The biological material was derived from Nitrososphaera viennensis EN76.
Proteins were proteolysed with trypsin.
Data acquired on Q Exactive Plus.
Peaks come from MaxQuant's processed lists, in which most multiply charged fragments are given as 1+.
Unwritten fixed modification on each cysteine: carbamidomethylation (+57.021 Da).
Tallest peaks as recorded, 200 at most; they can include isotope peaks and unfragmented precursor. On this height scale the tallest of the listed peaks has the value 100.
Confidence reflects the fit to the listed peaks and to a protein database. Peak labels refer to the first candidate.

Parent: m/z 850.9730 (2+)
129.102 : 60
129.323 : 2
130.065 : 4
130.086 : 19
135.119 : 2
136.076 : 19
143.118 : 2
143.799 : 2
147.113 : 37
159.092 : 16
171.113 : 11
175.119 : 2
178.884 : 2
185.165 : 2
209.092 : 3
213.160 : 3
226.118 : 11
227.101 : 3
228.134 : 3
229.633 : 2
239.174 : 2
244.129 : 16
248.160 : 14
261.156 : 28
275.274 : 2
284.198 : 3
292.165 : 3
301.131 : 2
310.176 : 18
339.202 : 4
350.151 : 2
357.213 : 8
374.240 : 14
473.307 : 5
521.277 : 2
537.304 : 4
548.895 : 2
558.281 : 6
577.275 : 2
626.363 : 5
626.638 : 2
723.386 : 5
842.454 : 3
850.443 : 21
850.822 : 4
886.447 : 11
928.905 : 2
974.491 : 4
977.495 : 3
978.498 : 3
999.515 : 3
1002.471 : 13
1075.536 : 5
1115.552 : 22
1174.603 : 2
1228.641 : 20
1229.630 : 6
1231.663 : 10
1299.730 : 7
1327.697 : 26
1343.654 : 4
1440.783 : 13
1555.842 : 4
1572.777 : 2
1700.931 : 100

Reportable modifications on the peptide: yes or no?
No, there is none to report.

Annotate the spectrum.
147.113 = y1 | 261.156 = y2 | 374.240 = y3 | 473.307 = y4 | 626.363 = b6 | 1002.471 = b9 | 1115.552 = b10 | 558.281 = b10^2 | 1228.641 = b11 | 1327.697 = b12 | 1440.783 = b13 | 129.102 = y1-H2O | 130.086 = y1-NH3 | 244.129 = y2-NH3 | 357.213 = y3-NH3 | 842.454 = p-NH3^2 | 1700.931 = p | 228.134 = internal-GLG | 284.198 = internal-LGI

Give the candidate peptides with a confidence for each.
RGLGIETCDLLVINK
Match probability: 99%
Close rivals: none

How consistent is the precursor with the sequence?
Referenced to the computed m/z of 850.9718, the error is +1.4 ppm.